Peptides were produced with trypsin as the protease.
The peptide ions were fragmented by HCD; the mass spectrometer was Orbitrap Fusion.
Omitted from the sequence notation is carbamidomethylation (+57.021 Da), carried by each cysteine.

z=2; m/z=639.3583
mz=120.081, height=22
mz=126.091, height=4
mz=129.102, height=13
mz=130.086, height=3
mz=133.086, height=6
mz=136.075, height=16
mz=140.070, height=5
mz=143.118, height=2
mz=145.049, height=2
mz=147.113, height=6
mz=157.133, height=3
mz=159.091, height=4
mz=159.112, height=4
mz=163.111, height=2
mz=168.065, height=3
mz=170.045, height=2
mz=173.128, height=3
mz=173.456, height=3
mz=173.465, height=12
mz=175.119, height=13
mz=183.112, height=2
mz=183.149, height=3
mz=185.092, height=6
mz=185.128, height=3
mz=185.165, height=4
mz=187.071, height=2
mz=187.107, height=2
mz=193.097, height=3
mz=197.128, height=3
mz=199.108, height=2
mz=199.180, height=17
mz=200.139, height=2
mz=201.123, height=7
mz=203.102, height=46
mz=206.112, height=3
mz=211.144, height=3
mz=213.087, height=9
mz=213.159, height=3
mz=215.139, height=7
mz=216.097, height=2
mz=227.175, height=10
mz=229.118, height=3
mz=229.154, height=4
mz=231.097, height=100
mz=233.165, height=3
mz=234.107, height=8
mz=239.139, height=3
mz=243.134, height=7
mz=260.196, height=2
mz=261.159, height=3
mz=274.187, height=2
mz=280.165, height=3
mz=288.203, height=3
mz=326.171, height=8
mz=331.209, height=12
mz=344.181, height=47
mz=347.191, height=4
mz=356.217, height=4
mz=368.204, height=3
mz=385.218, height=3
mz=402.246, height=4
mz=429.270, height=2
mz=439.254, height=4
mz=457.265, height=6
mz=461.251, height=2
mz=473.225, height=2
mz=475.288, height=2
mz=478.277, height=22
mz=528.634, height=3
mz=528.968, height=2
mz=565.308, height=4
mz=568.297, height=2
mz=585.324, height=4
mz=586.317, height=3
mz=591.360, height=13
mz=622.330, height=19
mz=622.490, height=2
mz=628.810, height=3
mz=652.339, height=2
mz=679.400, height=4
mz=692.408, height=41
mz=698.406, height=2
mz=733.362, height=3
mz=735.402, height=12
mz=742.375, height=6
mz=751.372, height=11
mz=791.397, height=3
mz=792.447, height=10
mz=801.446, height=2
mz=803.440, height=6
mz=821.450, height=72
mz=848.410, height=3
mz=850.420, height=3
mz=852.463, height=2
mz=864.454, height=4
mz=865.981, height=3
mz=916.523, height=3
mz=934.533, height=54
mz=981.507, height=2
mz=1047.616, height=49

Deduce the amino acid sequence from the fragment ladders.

Precursor m/z 639.3583, charge 2+, neutral mass 1276.702 Da.

y ladder, read from the C-terminal end, beginning with water plus a proton (19.018):
y1 175.119: +156.101 = R
y2 274.187: +99.068 = V
y3 331.209: +57.022 = G
y4 478.277: +147.068 = F
y5 591.360: +113.083 = L/I
y6 692.408: +101.048 = T
y7 821.450: +129.042 = E
y8 934.533: +113.083 = L/I
y9 1047.616: +113.083 = L/I
From: last y ion; to: whole peptide (MH+); difference: 230.09 = possibly E + T, or M + V (order not shown)

b ions: N-terminus first, starting mass one proton (1.007):
b2 231.097: +230.090 = possibly E + T, or M + V (order not shown)
b3 344.181: +113.084 = L/I
b4 457.265: +113.084 = L/I

Sequence with mass gaps: [230.090 Da]LLETLFGVR. Read L as L or I.

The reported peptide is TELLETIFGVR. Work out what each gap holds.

- TE: calculated 230.090, observed 230.090
The whole peptide comes to 1276.703 Da, against 1276.702 measured.

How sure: 99%
Peak assignments:
b2	231.10
y7	821.45
y8	934.53
y9	1047.62
b3	344.18
a2	203.10
y6	692.41
immonium F	120.08
y4	478.28
int(LL-CO)	199.18
y1	175.12
y5	591.36
y3	331.21
int(LL)	227.18
b2-H2O	213.09
b3-H2O	326.17
int(EL)	243.13
int(TI)	215.14
y7-H2O	803.44
b4	457.27
b4-H2O	439.25
int(ELL)	356.22
y8-H2O	916.52
int(TI-H2O)	197.13
int(IF)	261.16
int(IF-CO)	233.17
b5-H2O	568.30
y4-NH3	461.25
a4	429.27
y2	274.19